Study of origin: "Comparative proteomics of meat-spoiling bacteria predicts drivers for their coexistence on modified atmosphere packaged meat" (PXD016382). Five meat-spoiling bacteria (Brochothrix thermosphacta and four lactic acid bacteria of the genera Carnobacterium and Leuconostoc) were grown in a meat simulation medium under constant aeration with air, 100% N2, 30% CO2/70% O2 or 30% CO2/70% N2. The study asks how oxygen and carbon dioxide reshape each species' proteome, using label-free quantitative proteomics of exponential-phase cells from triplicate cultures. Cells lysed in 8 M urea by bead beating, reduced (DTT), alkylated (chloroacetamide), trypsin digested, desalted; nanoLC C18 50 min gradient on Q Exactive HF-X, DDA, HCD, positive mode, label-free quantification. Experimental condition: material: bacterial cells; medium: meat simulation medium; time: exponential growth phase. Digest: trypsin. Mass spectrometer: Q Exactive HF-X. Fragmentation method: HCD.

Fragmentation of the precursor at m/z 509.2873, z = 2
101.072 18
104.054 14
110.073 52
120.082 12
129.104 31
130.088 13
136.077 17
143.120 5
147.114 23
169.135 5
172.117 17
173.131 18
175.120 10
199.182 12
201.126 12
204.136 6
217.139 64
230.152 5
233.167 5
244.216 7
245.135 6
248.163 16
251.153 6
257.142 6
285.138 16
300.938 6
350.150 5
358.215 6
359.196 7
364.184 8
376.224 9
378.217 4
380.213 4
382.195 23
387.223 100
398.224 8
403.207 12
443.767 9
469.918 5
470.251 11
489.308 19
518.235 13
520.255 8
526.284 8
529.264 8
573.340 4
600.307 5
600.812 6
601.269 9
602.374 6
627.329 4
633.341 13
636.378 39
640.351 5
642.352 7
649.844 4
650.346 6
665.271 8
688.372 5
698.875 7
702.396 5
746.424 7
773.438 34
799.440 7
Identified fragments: 147.114 (y1); 248.163 (y2); 376.224 (y3); 489.308 (y4); 636.378 (y5); 773.438 (y6); 387.223 (y6^2); 443.767 (y7^2); 245.135 (b2); 382.195 (b3); 529.264 (b4); 642.352 (b5); 129.104 (y1-18); 130.088 (y1-17); 230.152 (y2-18); 358.215 (y3-18); 359.196 (y3-17); 378.217 (y6-18^2); 364.184 (b3-18); 217.139 (a2); 251.153 (int(IH)); 257.142 (int(HF-28)); 285.138 (int(HF)); 398.224 (int(IHF)); 526.284 (int(HFIQ)); 101.072 (immonium Q); 104.054 (immonium M); 110.073 (immonium H); 120.082 (immonium F)
Possible sequences:
* MIHFIQTK | 99%
PTMs: none; Theoretical neutral mass: 1016.5477 Da; Error: +12.1 ppm; Share of listed intensity explained: 67%; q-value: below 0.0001; Measured neutral mass: 1016.560 Da; Stretches of unproven order: none